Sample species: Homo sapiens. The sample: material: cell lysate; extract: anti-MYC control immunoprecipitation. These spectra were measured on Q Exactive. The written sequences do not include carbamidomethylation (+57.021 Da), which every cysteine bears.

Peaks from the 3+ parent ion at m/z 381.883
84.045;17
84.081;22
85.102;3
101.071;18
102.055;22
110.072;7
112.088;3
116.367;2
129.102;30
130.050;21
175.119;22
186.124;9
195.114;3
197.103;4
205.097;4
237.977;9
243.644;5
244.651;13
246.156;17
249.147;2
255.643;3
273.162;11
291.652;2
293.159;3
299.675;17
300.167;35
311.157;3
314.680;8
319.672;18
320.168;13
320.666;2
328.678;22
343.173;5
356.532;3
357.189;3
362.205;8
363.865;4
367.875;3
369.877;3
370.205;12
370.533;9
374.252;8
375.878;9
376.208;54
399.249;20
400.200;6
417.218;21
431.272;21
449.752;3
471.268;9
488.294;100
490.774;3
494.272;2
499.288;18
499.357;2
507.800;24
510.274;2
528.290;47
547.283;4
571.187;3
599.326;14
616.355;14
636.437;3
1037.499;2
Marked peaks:
175.119 y1
246.156 y2
374.252 y3
431.272 y4
488.294 y5
244.651 y5^2+
616.355 y6
507.800 y10^2+
130.050 b1
343.173 b3
528.290 b5
328.678 b6^2+
357.189 b7^2+
471.268 y5-NH3
599.326 y6-NH3
300.167 y6-NH3^2+
499.288 y10-NH3^2+
510.274 b5-H2O
255.643 b5-H2O^2+
319.672 b6-H2O^2+
320.168 b6-NH3^2+
102.055 a1
375.878 precursor-H2O^3+
376.208 precursor-NH3^3+
186.124 internal-GK
399.249 internal-GRGK
84.045 Imm-Q-NH3
84.081 Imm-K-NH3
101.071 Imm-Q
112.088 Imm-R-NH3
320.666 b6-NH3^2+ isotope
Candidate peptides:
1) [Acetyl]-SGRGKQGGKAR, 0.99
Elemental formula: C45H82N20O15
Explained intensity: 75%